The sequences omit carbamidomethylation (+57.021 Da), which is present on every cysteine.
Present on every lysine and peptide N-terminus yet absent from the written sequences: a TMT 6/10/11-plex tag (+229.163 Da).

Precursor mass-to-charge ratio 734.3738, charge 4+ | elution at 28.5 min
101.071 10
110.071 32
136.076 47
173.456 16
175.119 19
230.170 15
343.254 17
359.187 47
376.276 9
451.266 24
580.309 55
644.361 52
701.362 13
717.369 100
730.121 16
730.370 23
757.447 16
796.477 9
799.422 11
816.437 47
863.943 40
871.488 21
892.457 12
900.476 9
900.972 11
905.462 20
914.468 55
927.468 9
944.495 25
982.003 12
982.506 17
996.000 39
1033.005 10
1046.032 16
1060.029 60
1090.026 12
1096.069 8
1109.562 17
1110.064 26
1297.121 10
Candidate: IWDLNMENRPVETYQVHEYLR
Conf.: firm
PTMs: only the fixed ones
Elemental formula: C129[13C]4H201N34[15N]O38S
Precursor error: -1.2 ppm
Neutral mass: 2933.466 Da
Residues the ladder does not order: W2-D3, M6-R9, P10-V11, Y19-L20
Marked peaks: 101.071 (immonium Q); 110.071 (immonium H); 136.076 (immonium Y); 175.119 (y1+); 230.170 (intact tag); 343.254 (b1+); 359.187 (y5++); 451.266 (y3+); 580.309 (y4+); 644.361 (b3+); 701.362 (b9++); 717.369 (y5+); 730.121 (parent-NH3++++); 730.370 (parent-NH3++++ M+1); 757.447 (b4+); 799.422 (b11++); 816.437 (y6+); 863.943 (b12++); 871.488 (b5+); 905.462 (b13-H2O++); 914.468 (b13++); 927.468 (y7-NH3+); 944.495 (y7+); 996.000 (b14++); 1060.029 (b15++); 1109.562 (b16++); 1110.064 (b16++ M+1)

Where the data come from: In terms of species, the sample is from Homo sapiens. Experimental condition: material: sperm from semen; clinical group: normal. Enzyme used for proteolysis: trypsin. MS instrument: Orbitrap Fusion | fragmentation: HCD.